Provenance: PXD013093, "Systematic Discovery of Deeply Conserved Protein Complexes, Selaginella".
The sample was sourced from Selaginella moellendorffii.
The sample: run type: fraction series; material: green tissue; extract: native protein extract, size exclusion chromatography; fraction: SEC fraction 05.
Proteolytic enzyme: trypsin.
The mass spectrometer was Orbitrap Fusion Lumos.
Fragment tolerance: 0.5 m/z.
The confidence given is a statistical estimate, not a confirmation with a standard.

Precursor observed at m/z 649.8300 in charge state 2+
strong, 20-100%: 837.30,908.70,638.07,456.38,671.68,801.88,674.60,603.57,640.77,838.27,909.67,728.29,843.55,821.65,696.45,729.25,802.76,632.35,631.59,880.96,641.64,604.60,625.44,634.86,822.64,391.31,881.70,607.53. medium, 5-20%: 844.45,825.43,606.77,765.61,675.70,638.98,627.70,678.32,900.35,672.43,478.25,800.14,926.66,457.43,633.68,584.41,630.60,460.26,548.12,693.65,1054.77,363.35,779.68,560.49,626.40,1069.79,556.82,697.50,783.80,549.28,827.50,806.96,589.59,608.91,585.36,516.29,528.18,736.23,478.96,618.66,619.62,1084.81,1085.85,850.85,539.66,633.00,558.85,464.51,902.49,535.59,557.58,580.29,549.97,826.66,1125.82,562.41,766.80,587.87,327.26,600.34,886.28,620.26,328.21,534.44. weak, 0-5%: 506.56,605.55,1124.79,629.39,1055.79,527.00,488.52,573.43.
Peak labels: 363.35 = a4; 391.31 = b4; 456.38 = y4; 457.43 = y4 isotope; 460.26 = b5-18; 478.25 = b5; 603.57 = y5; 604.60 = y5 isotope; 625.44 = b6; 626.40 = b6 isotope; 640.77 = p-18^2+; 674.60 = y6; 675.70 = y6 isotope; 696.45 = b7; 697.50 = b7 isotope; 821.65 = y7; 822.64 = y7 isotope; 825.43 = b8-18; 843.55 = b8; 844.45 = b8 isotope; 908.70 = y8; 909.67 = y8 isotope; 1124.79 = b11
Best match: DAGFSFAFPAIR
Estimated confidence: almost certain
Modified residues: none | Theoretical neutral mass: 1297.6455 Da | Share of listed intensity explained: 38% | Cleavages seen: 6 of 11 | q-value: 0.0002 | Order not shown by the fragments: D1-F4, P9-I11